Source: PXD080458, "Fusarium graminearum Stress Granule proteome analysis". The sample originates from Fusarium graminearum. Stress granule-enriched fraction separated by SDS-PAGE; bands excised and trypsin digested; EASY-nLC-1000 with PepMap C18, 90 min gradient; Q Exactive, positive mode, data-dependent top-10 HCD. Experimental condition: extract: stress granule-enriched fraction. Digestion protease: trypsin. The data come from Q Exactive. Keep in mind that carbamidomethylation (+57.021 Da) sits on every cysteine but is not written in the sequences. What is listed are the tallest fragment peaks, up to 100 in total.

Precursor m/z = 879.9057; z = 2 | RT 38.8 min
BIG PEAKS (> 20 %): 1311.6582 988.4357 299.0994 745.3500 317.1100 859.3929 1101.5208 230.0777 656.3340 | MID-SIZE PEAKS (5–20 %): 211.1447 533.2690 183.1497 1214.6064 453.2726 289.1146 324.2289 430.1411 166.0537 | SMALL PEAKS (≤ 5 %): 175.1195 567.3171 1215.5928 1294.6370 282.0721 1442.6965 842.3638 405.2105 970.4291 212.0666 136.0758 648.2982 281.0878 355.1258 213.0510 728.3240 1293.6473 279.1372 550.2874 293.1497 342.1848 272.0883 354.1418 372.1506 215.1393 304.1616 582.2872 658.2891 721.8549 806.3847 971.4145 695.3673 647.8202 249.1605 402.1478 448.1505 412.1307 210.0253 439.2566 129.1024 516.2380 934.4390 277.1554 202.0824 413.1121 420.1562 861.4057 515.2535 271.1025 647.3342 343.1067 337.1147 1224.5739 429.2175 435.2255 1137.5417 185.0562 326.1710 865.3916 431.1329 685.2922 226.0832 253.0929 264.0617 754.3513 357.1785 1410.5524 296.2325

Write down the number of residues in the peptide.
Length: 15 residues.

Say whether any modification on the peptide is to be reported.
No, none.

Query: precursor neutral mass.
Neutral mass: 1757.797 Da; formula: (m/z − 1.00728) × 2.

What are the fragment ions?
mz,ion
175.1195,y1 +R
304.1616,y2 +E
405.2105,y3 +T
533.2690,y4 +Q
648.2982,y5 +D
745.3500,y6 +P
859.3929,y7 +N
988.4357,y8 +E
1101.5208,y9 +I
1214.6064,y10 +L
1311.6582,y11 +P
656.3340,y11++
1442.6965,y12 +M
721.8549,y12++
230.0777,b2 +DN
317.1100,b3 +S
448.1505,b4 +M
658.2891,b6 +PL
515.2535,y4-H2O
516.2380,y4-NH3
728.3240,y6-NH3
842.3638,y7-NH3
970.4291,y8-H2O
971.4145,y8-NH3
1293.6473,y11-H2O
1294.6370,y11-NH3
647.8202,y11-NH3++
212.0666,b2-H2O
213.0510,b2-NH3
299.0994,b3-H2O
430.1411,b4-H2O
754.3513,b7-NH3
202.0824,a2
289.1146,a3
420.1562,a4
183.1497,internal PL-CO
211.1447,internal PL
324.2289,internal PLI
342.1848,internal MPL
357.1785,internal IEN
429.2175,internal SMPL
453.2726,internal PLIE
567.3171,internal PLIEN

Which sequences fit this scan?
DNSMPLIENPDQTER
How sure: 99%

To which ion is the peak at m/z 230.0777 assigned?
The peak at m/z 230.0777 is assigned to b2, which represents the first 2 residues (DN), charge 1+.

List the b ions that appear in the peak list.
b2, b3, b4 and b6.

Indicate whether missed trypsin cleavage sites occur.
The peptide contains none.